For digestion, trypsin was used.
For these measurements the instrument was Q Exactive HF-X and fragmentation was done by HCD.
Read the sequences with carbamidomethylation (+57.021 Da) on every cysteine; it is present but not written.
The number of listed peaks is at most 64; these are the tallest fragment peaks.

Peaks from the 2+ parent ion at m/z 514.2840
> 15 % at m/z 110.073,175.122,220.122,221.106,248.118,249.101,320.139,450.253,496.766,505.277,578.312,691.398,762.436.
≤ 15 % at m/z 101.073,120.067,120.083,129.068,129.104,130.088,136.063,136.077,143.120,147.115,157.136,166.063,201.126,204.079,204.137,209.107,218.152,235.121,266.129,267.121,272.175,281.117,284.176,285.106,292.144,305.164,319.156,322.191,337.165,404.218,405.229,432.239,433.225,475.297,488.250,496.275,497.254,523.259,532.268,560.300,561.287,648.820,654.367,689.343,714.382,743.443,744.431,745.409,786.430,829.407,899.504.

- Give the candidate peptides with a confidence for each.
  QHALQQFR (confident, 99%)

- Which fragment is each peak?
    175.122 y1
  322.191 y2
  691.398 y5
  762.436 y6
  899.504 y7
  266.129 b2
  337.165 b3
  450.253 b4
  578.312 b5
  305.164 y2-NH3
  745.409 y6-NH3
  248.118 b2-H2O
  249.101 b2-NH3
  319.156 b3-H2O
  320.139 b3-NH3
  432.239 b4-H2O
  433.225 b4-NH3
  560.300 b5-H2O
  561.287 b5-NH3
  689.343 b6-NH3
  101.073 a1
  505.277 prec-H2O++
  209.107 int HA
  110.073 imm. H
  120.083 imm. F

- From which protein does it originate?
  DEAD/DEAH box helicase (MX635_03800, A0AAW8RD12, Carnobacterium divergens), residues 273 to 280; number of other genes with the same peptide: 2.

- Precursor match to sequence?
  Theory gives m/z 514.2752; the error is then +17.0 ppm.